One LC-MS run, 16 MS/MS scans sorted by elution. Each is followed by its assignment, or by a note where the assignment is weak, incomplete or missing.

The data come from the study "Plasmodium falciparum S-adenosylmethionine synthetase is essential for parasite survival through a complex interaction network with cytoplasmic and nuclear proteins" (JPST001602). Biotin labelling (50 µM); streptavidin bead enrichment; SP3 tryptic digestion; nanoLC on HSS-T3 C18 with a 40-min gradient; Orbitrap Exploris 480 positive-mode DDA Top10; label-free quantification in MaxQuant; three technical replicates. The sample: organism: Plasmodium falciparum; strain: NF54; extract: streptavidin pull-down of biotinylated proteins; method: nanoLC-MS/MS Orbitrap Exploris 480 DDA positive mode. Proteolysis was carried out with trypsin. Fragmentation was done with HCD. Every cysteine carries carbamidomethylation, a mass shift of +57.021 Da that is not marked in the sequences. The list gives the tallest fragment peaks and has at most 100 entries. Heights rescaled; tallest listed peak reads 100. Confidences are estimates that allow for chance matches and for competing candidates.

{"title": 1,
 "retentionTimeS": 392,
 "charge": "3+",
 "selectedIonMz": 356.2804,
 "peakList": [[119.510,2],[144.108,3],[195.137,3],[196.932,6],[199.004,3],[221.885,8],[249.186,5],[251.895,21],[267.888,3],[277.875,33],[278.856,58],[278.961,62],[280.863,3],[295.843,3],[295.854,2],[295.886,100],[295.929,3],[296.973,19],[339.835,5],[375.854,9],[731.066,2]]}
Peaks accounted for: no assignments
Best hit: no confident match

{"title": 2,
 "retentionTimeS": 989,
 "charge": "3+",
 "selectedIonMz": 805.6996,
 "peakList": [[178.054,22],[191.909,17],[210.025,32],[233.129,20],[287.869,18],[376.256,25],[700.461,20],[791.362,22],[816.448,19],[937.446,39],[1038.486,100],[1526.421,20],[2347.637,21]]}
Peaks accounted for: 376.256 (y3 +TKK), 937.446 (y8), 1038.486 (y9 +T), 791.362 (y14^2+)
Best hit: VSGPYENSENSNVTSESEETKK
ID confidence: possible, 60%

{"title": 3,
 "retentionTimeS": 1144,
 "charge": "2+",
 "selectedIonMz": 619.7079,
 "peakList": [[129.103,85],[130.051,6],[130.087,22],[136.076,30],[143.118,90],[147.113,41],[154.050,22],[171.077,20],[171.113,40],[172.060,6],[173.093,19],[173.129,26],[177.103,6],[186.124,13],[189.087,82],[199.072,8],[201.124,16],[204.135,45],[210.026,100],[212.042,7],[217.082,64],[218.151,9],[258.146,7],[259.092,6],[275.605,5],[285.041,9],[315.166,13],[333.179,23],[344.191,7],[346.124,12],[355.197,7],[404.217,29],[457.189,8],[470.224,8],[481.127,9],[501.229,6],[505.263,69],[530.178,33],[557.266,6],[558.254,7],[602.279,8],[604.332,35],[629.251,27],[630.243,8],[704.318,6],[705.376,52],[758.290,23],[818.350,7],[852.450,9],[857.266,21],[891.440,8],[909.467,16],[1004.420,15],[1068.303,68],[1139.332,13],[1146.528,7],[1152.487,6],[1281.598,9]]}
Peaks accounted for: no assignments
Best hit: unidentified
Some peaks fit a peptide that may have been co-isolated: SEETKENEGFTVTAEGK (3+), giving 147.113 (y1), 204.135 (y2), 217.082 (b2), 333.179 (y3), 346.124 (b3), 404.217 (y4), 505.263 (y5), 604.332 (y6), 705.376 (y7), 818.350 (b7), 852.450 (y8), 909.467 (y9), 1004.420 (b9), 1281.598 (y12)

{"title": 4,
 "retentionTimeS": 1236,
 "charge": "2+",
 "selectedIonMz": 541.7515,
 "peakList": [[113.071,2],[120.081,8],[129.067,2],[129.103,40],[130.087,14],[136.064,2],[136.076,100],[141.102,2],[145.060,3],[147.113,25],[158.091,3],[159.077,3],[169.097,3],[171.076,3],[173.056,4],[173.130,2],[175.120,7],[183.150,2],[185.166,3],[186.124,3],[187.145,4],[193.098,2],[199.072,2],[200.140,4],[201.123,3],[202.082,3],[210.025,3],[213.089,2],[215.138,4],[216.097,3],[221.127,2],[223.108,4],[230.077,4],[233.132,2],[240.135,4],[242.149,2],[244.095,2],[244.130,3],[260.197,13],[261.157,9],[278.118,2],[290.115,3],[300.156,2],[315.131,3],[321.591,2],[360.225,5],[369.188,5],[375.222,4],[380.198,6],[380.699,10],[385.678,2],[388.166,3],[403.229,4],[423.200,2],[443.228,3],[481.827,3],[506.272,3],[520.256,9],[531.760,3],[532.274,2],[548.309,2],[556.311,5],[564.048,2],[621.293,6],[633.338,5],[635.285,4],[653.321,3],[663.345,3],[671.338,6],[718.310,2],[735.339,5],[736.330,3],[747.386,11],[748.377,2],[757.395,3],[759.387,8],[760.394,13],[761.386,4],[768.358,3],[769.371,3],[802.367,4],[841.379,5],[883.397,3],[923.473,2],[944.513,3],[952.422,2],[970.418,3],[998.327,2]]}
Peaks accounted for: 147.113 (y1 +K), 261.157 (y2 +N), 360.225 (y3 +V), 520.256 (y4 +C), 633.338 (y5 +I), 747.386 (y6 +N), 173.056 (b2 +DG), 129.103 (y1-H2O), 130.087 (y1-NH3), 244.130 (y2-NH3), 145.060 (a2), 388.166 (internal NIC), 136.076 (imm. Y)
Best hit: DGYNICVNK
ID confidence: confident, 98%
Elemental formula: C45H71N13O16S
Stretches of unproven order: D1-G2

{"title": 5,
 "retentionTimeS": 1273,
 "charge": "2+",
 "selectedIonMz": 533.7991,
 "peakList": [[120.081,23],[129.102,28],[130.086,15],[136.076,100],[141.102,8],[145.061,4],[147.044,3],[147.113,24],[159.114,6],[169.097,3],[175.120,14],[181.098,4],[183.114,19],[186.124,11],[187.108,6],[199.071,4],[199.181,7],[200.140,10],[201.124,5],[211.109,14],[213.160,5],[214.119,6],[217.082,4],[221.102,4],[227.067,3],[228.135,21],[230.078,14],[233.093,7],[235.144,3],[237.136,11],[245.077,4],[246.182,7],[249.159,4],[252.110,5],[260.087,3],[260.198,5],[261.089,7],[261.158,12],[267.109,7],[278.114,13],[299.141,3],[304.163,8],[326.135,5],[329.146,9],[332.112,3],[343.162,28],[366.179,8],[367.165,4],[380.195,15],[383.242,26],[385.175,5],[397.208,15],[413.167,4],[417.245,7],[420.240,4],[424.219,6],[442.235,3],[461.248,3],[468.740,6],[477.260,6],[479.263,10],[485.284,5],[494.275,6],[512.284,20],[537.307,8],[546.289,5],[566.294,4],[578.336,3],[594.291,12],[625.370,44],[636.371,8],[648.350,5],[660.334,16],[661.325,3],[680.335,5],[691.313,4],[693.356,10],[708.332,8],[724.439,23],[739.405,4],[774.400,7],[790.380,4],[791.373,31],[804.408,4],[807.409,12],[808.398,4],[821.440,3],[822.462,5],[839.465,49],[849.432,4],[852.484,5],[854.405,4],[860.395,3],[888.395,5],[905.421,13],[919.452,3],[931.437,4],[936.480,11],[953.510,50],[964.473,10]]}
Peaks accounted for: no assignments
Best hit: no reliable match
Some peaks fit a peptide that may have been co-isolated: YNMNELER (2+), giving 175.120 (y1), 278.114 (b2), 304.163 (y2), 417.245 (y3), 546.289 (y4), 660.334 (y5), 791.373 (y6), 905.421 (y7)

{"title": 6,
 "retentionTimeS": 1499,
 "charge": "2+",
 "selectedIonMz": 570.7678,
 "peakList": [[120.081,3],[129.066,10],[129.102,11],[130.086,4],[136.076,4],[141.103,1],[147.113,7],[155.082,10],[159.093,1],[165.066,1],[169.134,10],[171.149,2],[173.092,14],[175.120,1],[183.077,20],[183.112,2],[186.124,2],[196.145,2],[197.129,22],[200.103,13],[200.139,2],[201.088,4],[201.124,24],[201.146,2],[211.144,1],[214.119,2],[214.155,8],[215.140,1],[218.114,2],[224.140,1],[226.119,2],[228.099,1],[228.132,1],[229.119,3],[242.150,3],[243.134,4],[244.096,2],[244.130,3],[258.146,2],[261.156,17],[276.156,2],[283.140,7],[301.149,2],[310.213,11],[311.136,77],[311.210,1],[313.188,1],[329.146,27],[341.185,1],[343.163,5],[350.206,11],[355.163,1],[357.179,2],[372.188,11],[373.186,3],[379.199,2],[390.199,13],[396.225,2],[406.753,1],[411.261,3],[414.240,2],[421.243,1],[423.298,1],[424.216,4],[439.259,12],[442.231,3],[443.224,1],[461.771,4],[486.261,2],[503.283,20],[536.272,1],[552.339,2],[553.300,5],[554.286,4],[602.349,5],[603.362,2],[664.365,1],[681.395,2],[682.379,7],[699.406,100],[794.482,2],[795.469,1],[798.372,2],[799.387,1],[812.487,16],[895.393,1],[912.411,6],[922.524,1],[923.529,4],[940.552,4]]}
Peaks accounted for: 147.113 (y1 +K), 276.156 (y2 +E), 798.372 (y6), 912.411 (y7 +N), 229.119 (b2 +DI), 343.163 (b3 +N), 442.231 (b4 +V), 129.102 (y1-H2O), 130.086 (y1-NH3), 258.146 (y2-H2O), 895.393 (y7-NH3), 424.216 (b4-H2O), 201.124 (a2), 136.076 (imm. Y)
Best hit: DINVEMYEK
ID confidence: possible, 60%
Likely also present: EAQLPVIENK (2+), giving 201.088 (b2), 261.156 (y2), 329.146 (b3), 390.199 (y3), 503.283 (y4), 602.349 (y5), 699.406 (y6), 812.487 (y7), 940.552 (y8)

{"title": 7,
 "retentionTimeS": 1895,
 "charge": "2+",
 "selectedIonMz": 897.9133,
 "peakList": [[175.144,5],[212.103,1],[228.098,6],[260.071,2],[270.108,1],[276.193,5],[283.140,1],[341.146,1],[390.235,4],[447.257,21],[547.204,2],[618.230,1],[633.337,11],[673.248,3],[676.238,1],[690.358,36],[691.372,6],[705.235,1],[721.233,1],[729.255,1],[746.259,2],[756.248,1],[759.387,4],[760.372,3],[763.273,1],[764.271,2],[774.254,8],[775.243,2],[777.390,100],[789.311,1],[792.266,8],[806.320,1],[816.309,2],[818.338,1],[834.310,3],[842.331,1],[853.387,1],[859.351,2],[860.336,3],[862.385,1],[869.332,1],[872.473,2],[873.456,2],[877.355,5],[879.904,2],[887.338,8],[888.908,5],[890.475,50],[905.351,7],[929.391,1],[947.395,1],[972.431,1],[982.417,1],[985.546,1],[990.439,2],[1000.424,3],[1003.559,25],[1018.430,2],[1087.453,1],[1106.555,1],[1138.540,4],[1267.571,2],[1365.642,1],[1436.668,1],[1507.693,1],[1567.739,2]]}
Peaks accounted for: no assignments
Best hit: no reliable match

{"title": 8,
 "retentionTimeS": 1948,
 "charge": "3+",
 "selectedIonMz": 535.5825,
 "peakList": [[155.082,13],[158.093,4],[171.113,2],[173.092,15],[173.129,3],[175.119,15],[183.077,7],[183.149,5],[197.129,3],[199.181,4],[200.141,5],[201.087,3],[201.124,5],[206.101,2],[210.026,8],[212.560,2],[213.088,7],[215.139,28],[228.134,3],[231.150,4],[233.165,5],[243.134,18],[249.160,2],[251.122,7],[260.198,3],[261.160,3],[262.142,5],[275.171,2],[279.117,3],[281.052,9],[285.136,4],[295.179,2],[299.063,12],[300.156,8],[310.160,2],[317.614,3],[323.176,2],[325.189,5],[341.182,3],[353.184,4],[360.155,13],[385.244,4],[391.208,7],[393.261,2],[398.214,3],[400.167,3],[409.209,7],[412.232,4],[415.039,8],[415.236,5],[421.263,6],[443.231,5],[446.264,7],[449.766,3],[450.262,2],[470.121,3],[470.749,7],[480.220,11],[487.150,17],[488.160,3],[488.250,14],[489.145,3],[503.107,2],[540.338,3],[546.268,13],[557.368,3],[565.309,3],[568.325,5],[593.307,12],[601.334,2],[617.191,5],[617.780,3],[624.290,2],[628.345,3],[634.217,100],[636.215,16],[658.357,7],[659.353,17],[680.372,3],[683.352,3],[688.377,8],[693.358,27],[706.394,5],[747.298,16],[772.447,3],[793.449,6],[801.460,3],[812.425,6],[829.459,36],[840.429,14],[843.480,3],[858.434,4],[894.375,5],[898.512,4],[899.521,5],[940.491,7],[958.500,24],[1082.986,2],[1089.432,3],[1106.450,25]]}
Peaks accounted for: no assignments
Best hit: not identified

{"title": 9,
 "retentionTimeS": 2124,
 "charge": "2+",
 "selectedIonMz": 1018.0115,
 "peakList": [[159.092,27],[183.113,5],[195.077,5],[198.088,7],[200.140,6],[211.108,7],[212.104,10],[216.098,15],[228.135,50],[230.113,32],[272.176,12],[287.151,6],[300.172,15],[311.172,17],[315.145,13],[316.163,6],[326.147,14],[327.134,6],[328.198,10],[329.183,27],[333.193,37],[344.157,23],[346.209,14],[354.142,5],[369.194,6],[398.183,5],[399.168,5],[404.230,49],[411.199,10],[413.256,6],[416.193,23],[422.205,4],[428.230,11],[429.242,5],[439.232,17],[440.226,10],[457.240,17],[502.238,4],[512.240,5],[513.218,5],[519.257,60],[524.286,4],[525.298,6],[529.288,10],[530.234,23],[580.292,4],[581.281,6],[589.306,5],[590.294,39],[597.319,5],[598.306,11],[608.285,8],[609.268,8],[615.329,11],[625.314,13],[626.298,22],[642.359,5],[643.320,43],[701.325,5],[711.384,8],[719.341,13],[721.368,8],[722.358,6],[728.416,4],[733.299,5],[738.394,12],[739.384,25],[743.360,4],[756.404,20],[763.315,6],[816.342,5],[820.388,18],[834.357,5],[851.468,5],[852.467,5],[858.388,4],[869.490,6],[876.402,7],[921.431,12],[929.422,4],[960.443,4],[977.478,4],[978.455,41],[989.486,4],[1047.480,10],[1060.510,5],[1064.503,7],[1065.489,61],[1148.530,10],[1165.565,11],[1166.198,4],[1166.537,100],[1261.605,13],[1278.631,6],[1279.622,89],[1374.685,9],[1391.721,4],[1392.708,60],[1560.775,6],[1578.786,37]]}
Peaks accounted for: no assignments
Best hit: not identified

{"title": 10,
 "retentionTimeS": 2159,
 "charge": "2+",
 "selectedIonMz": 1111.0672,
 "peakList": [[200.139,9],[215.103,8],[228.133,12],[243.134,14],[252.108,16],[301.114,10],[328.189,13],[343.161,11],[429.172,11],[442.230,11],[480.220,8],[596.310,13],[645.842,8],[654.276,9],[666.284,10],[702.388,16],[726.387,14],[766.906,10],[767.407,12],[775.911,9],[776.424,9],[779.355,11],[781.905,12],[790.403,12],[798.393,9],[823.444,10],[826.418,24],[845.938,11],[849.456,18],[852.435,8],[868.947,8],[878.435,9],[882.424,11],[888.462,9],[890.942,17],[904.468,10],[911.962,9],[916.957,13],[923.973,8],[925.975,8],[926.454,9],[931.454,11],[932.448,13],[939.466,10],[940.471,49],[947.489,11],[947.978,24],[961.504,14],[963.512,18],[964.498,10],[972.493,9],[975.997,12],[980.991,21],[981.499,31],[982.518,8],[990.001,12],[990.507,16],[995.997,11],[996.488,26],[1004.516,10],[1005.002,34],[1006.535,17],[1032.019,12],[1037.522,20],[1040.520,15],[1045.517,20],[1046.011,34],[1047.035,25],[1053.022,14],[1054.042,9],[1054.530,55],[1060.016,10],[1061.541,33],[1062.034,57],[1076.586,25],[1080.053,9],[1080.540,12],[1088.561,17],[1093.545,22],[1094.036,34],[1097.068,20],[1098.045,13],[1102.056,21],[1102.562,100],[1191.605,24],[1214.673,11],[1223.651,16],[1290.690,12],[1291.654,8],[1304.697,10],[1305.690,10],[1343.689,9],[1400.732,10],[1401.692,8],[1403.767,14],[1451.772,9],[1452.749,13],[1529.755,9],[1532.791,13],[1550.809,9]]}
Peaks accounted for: no assignments
Best hit: no peptide assigned

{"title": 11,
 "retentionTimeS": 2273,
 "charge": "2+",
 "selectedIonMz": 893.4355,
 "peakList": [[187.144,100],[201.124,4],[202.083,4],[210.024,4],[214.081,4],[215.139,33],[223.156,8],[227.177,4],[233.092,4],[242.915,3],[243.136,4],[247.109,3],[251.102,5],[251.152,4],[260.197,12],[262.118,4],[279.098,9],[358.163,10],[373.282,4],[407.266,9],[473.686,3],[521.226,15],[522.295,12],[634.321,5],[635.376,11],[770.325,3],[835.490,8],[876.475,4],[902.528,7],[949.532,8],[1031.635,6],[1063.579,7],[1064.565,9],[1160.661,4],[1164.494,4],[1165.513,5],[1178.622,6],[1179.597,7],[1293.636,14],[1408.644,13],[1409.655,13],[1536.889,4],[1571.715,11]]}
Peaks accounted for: no assignments
Best hit: none found

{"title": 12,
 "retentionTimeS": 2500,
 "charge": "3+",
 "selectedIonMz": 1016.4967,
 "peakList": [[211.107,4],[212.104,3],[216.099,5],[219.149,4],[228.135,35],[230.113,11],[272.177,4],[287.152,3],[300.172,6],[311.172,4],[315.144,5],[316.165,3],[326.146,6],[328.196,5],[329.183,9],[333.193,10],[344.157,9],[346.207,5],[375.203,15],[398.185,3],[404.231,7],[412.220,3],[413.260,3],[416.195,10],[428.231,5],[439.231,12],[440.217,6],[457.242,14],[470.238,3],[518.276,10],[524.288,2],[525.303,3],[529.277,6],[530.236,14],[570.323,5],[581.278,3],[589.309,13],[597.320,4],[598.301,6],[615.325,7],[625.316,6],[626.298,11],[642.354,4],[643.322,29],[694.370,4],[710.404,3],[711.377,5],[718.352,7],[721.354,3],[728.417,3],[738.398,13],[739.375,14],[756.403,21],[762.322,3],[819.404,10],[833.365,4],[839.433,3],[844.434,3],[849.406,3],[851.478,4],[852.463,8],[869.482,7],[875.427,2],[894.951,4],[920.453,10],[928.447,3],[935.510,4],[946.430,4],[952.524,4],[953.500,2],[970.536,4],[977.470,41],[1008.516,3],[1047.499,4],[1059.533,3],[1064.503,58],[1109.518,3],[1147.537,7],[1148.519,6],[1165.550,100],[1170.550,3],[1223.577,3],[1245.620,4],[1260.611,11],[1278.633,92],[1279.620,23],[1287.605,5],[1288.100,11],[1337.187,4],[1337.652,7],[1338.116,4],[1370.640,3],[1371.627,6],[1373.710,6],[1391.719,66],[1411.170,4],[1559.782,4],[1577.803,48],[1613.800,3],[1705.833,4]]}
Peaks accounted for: 1109.518 (y9), 1223.577 (y10 +N), 1370.640 (y11 +F), 1170.550 (y19^2+), 1287.605 (y21^2+ +SF), 228.135 (b2 +NL), 375.203 (b3 +F), 839.433 (b14^2+), 849.406 (y7-NH3), 211.107 (b2-NH3), 457.242 (b4-NH3), 819.404 (b7-H2O), 1047.499 (b9-NH3), 1147.537 (b19-NH3^2+), 1288.100 (y21^2+ isotope)
Best hit: NLFVSFENIEELNKFNENEENSFIK
ID confidence: likely, 65%

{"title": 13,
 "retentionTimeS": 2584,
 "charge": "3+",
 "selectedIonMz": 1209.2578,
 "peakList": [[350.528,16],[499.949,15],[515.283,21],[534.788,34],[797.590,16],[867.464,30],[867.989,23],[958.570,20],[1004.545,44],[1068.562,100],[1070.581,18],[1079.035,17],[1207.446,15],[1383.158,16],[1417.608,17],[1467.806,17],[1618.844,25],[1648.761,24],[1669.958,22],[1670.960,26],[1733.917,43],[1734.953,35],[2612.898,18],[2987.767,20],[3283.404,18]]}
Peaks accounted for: no assignments
Best hit: not identified

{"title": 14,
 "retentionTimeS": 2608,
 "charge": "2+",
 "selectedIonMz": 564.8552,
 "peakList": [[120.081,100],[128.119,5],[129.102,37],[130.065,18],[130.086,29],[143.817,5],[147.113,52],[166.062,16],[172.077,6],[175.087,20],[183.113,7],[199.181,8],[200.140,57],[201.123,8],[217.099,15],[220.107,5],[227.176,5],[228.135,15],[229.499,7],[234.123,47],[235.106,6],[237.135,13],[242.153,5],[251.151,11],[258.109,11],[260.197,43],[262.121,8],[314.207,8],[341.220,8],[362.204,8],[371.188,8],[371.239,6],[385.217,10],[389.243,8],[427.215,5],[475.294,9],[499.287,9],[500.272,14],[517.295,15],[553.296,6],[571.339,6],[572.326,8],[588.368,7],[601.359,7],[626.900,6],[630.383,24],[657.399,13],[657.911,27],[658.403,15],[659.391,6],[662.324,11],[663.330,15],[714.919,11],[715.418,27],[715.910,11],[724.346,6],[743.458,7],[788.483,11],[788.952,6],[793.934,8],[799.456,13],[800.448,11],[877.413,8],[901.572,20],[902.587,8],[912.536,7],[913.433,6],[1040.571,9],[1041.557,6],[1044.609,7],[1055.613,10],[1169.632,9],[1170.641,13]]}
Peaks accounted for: 147.113 (y1 +K), 362.204 (y3 +NT), 475.294 (y4 +L), 588.368 (y5 +L), 788.483 (y7 +SL), 901.572 (y8 +L), 228.135 (b2 +NI), 341.220 (b3 +L), 129.102 (y1-H2O), 130.086 (y1-NH3), 571.339 (y5-NH3), 200.140 (a2), 314.207 (internal ILS)
Best hit: NILSLLLNTK
ID confidence: probable, 85%
Elemental formula: C51H93N13O15
Stretches of unproven order: N1-I2, S4-L5, N8-T9
Likely also present: NFDLRPGFIIQELK (3+), giving 260.197 (y2), 262.121 (b2), 389.243 (y3), 517.295 (y4), 630.383 (y5), 1044.609 (y9)

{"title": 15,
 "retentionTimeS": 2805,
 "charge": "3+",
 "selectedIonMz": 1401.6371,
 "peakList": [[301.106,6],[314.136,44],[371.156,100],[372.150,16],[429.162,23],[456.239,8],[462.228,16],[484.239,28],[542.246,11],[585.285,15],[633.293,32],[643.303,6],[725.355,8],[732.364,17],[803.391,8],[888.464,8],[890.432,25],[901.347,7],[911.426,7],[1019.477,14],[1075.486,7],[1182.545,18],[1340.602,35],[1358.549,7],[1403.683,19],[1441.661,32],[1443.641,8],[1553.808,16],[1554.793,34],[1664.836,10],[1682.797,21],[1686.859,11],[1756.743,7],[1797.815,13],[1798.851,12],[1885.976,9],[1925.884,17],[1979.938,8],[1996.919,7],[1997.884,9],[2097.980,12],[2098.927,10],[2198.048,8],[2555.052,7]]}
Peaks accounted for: no assignments
Best hit: none found

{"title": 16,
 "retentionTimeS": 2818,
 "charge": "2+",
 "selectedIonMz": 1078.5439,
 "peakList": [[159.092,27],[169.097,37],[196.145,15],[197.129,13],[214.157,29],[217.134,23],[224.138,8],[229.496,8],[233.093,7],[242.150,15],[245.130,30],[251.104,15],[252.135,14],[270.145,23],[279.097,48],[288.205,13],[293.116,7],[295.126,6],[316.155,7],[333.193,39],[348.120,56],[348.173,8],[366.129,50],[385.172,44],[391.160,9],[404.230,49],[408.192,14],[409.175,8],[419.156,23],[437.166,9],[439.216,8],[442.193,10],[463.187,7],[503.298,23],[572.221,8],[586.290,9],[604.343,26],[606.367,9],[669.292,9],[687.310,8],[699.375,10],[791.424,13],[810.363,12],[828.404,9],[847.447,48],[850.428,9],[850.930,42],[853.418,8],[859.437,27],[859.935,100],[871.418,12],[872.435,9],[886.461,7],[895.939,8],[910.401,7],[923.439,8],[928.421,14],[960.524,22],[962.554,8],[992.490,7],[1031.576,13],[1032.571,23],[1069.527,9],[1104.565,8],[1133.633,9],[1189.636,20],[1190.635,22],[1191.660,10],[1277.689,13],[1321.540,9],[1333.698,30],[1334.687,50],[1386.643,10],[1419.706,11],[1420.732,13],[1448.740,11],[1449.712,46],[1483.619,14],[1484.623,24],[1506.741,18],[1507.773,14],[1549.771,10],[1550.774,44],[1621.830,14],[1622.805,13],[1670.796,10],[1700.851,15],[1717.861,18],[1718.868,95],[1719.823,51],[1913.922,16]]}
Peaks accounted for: no assignments
Best hit: unknown
Some peaks fit a peptide that may have been co-isolated: YDSAPATDGSGTALGWTVAWK (2+), giving 279.097 (b2), 333.193 (y2), 366.129 (b3), 404.230 (y3), 437.166 (b4), 503.298 (y4), 604.343 (y5), 847.447 (y7), 960.524 (y8), 1189.636 (y11), 1333.698 (y13), 1549.771 (y15), 1717.861 (y17)